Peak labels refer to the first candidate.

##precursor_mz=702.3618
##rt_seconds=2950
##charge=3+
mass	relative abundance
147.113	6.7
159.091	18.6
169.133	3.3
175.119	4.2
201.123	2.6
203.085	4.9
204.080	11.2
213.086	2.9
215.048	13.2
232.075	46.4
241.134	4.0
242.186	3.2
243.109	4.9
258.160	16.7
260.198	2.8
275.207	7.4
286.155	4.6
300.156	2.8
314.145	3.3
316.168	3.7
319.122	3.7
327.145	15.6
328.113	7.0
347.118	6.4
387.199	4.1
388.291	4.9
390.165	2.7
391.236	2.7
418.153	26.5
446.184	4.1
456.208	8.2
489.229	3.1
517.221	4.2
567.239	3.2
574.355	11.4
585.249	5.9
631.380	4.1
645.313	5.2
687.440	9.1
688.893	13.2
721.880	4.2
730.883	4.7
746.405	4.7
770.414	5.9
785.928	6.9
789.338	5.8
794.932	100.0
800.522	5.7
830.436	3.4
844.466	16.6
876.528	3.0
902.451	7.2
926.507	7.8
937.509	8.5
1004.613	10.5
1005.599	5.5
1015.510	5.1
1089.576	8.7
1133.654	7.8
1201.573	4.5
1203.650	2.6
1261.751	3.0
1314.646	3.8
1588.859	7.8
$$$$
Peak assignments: -
Rank 1: unassigned
Some peaks fit a peptide that may have been co-isolated: MAIYGVAQALPDR [z=2] - y1 175.119, b2 203.085, b3 316.168, y3 387.199, y7 770.414, y9 926.507, y10 1089.576

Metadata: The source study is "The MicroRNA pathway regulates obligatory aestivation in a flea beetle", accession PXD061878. The sample comes from Psylliodes chrysocephalus. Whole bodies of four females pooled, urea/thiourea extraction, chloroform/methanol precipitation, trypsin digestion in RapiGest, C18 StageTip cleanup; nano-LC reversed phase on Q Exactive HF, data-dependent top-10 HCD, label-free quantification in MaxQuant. Proteins were digested with trypsin. Fragmented by HCD.